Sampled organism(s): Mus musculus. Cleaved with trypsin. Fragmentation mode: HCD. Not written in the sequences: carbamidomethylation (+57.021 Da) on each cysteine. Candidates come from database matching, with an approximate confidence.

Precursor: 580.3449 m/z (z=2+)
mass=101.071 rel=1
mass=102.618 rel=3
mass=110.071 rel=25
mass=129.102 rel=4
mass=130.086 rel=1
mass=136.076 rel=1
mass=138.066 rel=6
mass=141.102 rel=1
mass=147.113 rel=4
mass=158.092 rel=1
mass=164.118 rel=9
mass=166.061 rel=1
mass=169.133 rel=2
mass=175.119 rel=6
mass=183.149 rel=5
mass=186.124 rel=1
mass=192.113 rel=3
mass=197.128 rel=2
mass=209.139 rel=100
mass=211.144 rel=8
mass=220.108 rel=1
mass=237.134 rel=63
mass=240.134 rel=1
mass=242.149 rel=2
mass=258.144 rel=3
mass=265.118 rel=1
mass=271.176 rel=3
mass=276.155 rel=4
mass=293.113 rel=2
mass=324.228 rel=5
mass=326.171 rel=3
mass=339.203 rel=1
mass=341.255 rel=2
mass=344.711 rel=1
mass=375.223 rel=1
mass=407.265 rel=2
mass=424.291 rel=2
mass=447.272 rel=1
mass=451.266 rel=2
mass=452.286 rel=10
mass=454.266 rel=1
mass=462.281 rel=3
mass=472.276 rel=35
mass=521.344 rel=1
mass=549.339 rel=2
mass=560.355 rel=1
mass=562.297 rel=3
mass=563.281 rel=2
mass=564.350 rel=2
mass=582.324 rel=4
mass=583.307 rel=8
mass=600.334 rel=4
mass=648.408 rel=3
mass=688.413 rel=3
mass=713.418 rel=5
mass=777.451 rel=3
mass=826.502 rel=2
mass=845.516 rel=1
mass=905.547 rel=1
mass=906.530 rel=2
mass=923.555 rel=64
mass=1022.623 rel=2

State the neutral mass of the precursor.
The value is 1158.675 Da, the product of (m/z − 1.00728) and 2.

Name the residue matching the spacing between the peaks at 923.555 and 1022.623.
Here the gap is 99.068, a match for valine (V) with its residue mass of 99.068.

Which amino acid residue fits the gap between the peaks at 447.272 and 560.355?
Difference 113.083, in line with leucine or isoleucine (L/I) (residue mass 113.084).

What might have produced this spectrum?
HVPLIQPVEK
ID confidence: 0.99

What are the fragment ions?
y1+ = 147.113; y2+ = 276.155; y3+ = 375.223; y4+ = 472.276; y5+ = 600.334; y6+ = 713.418; y7+ = 826.502; y8+ = 923.555; y8++ = 462.281; y9+ = 1022.623; b2+ = 237.134; b4+ = 447.272; b5+ = 560.355; b6+ = 688.413; b6++ = 344.711; y1-H2O+ = 129.102; y1-NH3+ = 130.086; y2-H2O+ = 258.144; y4-H2O+ = 454.266; y5-H2O+ = 582.324; y5-NH3+ = 583.307; y8-H2O+ = 905.547; y8-NH3+ = 906.530; a2+ = 209.139; int. VP-CO = 169.133; int. PL-CO = 183.149; int. VP = 197.128; int. PL = 211.144; int. IQ = 242.149; int. PLI = 324.228; int. PVE = 326.171; int. IQP = 339.203; int. PLIQ = 452.286; int. PLIQP = 549.339; int. PLIQPV = 648.408; imm(Q) = 101.071; imm(H) = 110.071

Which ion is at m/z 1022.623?
m/z 1022.623: y9+, the last 9 residues (VPLIQPVEK), charge 1+.

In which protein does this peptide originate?
Fetuin-B (Fetub, Q9QXC1), residues 248 to 257.